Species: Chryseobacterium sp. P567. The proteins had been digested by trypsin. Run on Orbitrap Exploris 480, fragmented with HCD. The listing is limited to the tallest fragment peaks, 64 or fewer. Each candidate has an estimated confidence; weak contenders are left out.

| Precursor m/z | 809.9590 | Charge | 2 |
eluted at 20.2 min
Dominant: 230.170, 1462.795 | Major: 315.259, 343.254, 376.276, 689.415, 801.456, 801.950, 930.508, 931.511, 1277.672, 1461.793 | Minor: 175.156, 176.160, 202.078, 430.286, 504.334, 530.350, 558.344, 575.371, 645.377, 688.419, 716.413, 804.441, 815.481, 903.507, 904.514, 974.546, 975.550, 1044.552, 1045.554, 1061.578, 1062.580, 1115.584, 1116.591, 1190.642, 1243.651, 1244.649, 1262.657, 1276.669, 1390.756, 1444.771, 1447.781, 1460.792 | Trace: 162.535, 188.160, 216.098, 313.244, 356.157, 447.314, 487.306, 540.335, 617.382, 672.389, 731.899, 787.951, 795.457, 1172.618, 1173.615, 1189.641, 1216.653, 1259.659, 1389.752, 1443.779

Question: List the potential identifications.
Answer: (tmt)-ISQSAVDNAQK(tmt) (confidence 99%)

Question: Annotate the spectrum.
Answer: {"376.276": "y1 +K(tmt)", "504.334": "y2 +Q", "575.371": "y3 +A", "689.415": "y4 +N", "804.441": "y5 +D", "903.507": "y6 +V", "974.546": "y7 +A", "1061.578": "y8 +S", "1189.641": "y9 +Q", "1276.669": "y10 +S", "343.254": "b1 +(tmt)-I", "430.286": "b2 +S", "558.344": "b3 +Q", "645.377": "b4 +S", "716.413": "b5 +A", "815.481": "b6 +V", "930.508": "b7 +D", "1044.552": "b8 +N", "1115.584": "b9 +A", "1243.651": "b10 +Q", "487.306": "y2-NH3", "672.389": "y4-NH3", "1172.618": "y9-NH3", "540.335": "b3-H2O", "315.259": "a1", "530.350": "a3", "617.382": "a4", "688.419": "a5", "801.456": "precursor-NH3^2", "216.098": "internal-SQ", "230.170": "whole tag", "931.511": "b7 isotope", "975.550": "y7 isotope", "1173.615": "y9-NH3 isotope"}

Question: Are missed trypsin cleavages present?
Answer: Missed sites: 0.

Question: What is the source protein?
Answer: TolC family protein (EU348_18935, A0A411DS24, Chryseobacterium indologenes), residues 151 to 161.

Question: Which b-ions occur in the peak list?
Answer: b1, b2, b3, b4, b5, b6, b7, b8, b9 and b10.

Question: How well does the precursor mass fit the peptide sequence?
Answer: The calculated m/z equals 809.9619; accordingly, the error equals -3.5 ppm.